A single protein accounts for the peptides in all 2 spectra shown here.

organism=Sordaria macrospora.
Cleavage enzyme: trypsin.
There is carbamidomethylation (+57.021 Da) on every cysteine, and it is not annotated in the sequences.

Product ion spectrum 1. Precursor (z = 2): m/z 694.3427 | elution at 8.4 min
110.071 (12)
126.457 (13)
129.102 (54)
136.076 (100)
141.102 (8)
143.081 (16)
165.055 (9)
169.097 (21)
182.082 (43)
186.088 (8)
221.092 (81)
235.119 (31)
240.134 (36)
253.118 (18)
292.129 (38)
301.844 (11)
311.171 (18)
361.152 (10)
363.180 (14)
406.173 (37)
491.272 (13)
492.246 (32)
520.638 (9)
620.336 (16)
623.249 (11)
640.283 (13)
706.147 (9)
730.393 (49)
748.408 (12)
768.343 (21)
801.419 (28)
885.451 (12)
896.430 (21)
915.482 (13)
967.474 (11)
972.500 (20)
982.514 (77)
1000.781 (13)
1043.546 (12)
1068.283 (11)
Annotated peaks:
182.082: y1
253.118: y2
492.246: y5
620.336: y6
885.451: y8
982.514: y9
221.092: b2
292.129: b3
406.173: b4
640.283: b6
768.343: b7
896.430: b8
141.102: int. PA-28
143.081: int. AA
169.097: int. PA
186.088: int. AN
235.119: int. PH
240.134: int. PAA
311.171: int. PAAA
363.180: int. PHQ
491.272: int. PHQK
110.071: immonium H
136.076: immonium Y
Peptide call: YGANPHQKPAAAY [99%]

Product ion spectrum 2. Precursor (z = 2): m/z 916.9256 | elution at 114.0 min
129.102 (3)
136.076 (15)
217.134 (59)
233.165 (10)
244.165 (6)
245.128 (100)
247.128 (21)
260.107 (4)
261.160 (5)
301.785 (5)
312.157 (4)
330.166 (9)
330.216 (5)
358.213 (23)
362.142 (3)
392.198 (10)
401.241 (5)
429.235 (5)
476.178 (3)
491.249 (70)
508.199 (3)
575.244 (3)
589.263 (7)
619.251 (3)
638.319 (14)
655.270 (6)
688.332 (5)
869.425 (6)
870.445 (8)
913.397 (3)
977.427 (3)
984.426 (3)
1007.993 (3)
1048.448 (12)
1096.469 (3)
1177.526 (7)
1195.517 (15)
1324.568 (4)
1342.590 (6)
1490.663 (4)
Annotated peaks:
247.128: y2
491.249: y4
638.319: y5
330.166: b3
429.235: b4
589.263: b5
688.332: b6
977.427: b9
1048.448: b10
1195.517: b11
1342.590: b12
312.157: b3-18
1177.526: b11-18
1324.568: b12-18
401.241: a4
358.213: int. PFI
392.198: int. FFP
476.178: int. TDVC
Peptide call: LTDVCVSSDAFFPFID [99%]

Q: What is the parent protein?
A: MGS-like domain-containing protein (SMACR_05730, A0A8S8ZBR0).

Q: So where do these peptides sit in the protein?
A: YGANPHQKPAAAY (207-219), LTDVCVSSDAFFPFID (533-548).

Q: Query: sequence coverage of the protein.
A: Coverage by residue: 29 of 594 (5%).